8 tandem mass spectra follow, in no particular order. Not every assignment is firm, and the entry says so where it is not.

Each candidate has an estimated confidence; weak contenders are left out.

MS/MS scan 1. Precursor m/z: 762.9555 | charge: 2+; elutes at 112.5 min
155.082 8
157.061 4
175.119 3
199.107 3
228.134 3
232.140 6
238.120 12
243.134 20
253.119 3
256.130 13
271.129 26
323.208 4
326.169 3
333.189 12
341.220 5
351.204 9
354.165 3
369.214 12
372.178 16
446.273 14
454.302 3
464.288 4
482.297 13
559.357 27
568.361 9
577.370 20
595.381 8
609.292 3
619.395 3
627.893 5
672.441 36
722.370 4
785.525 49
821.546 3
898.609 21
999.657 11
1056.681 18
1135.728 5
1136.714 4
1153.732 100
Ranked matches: no reliable match

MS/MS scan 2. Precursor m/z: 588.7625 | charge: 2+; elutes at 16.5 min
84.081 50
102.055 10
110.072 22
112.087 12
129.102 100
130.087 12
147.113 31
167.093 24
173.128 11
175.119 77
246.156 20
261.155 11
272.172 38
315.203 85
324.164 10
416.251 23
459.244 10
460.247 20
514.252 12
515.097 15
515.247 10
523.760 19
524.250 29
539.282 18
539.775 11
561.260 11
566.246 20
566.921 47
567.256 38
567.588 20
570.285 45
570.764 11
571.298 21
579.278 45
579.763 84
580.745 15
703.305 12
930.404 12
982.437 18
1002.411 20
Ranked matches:
#1 ERESSNPSDR: 30%
Fragment annotation: 579.763 = precursor-H2O++ | 175.119 = y1+ | 524.250 = y9++ | 1002.411 = b9+ | 703.305 = b6+ | 112.087 = immonium R-NH3 | 515.247 = y9-H2O++ | 102.055 = a1+

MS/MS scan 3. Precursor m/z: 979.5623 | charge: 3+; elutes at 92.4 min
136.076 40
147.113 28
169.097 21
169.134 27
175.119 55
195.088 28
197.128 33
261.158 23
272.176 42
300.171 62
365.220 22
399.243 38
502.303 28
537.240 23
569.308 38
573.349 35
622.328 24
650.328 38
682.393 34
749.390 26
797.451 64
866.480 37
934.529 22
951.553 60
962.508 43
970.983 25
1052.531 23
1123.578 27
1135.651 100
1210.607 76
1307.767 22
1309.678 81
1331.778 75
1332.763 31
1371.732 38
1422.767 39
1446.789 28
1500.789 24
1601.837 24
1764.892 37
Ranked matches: no confident match

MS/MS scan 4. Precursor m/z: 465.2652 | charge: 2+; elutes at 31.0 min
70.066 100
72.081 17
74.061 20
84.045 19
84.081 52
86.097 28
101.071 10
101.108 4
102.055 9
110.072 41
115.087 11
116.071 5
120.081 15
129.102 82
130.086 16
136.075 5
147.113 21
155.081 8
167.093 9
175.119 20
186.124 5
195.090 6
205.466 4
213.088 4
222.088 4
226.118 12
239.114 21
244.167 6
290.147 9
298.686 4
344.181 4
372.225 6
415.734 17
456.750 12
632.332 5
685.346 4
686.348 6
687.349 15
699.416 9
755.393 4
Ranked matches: unidentified

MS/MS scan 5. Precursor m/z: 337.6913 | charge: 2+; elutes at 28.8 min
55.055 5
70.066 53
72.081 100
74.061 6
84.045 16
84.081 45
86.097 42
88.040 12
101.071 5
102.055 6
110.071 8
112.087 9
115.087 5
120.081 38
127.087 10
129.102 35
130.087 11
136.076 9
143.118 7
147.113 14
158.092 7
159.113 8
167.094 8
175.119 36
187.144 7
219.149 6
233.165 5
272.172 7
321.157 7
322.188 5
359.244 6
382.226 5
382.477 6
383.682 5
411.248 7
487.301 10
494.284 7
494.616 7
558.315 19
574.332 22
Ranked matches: no confident match

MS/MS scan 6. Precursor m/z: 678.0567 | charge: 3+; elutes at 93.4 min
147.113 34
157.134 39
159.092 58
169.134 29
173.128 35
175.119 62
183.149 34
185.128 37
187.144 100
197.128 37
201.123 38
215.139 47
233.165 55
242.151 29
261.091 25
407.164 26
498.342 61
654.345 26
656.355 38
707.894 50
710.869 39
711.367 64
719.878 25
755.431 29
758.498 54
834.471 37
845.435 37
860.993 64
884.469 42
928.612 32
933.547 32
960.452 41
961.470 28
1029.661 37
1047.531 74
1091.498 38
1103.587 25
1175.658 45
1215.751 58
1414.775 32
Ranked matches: unidentified

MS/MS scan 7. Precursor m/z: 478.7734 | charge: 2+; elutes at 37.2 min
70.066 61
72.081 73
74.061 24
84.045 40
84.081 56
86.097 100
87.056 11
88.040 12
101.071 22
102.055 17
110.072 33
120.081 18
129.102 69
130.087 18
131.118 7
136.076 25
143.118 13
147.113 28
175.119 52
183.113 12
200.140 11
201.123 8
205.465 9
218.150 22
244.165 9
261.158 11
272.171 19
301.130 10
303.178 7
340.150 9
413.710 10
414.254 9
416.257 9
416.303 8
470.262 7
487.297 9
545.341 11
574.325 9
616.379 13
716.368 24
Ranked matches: unassigned

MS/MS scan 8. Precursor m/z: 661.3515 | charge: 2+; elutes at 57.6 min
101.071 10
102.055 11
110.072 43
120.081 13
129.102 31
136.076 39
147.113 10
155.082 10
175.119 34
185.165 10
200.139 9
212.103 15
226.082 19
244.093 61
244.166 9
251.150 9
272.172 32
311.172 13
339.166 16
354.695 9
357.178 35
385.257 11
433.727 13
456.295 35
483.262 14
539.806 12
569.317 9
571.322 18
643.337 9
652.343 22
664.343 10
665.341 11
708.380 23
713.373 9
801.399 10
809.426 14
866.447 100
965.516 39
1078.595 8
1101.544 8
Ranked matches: unidentified

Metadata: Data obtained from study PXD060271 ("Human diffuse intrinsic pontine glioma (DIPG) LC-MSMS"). Species of origin: Homo sapiens. Enzyme: trypsin. Instrument and fragmentation method: Q Exactive HF, HCD.